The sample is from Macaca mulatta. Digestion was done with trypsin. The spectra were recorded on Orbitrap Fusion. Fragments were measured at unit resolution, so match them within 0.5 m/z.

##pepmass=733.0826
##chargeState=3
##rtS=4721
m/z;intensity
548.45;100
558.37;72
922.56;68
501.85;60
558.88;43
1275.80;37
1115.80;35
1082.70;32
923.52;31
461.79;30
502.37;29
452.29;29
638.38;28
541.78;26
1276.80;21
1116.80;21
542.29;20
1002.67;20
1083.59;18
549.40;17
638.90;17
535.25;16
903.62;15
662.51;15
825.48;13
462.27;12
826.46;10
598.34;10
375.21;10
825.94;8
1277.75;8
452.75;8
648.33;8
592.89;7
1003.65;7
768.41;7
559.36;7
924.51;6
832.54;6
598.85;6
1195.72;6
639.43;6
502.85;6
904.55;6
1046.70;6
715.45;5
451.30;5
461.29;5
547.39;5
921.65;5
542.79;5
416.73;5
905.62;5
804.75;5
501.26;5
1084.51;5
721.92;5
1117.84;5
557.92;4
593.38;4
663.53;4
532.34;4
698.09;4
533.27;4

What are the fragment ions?
451.30 y1, 548.45 y2, 662.51 y3, 922.56 y5, 461.79 y5^2+, 1082.70 y6, 541.78 y6^2+, 1195.72 y7, 598.34 y7^2+, 648.33 y8^2+, 461.29 b2, 532.34 b3, 832.54 b7, 903.62 b8, 452.29 b8^2+, 1002.67 b9, 501.85 b9^2+, 1115.80 b10, 558.37 b10^2+, 1275.80 b11, 638.38 b11^2+, 715.45 b6-18, 825.48 y4 or b14^2+, 549.40 y2 13C, 663.53 y3 13C, 904.55 b8 13C, 923.52 y5 13C, 1003.65 b9 13C, 1083.59 y6 13C, 1116.80 b10 13C, 1276.80 b11 13C

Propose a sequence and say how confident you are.
[TMTpro]-GVAGGSVAVLC[Carbamidomethyl]PYNPK[TMTpro] 99%

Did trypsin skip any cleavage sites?
No missed sites.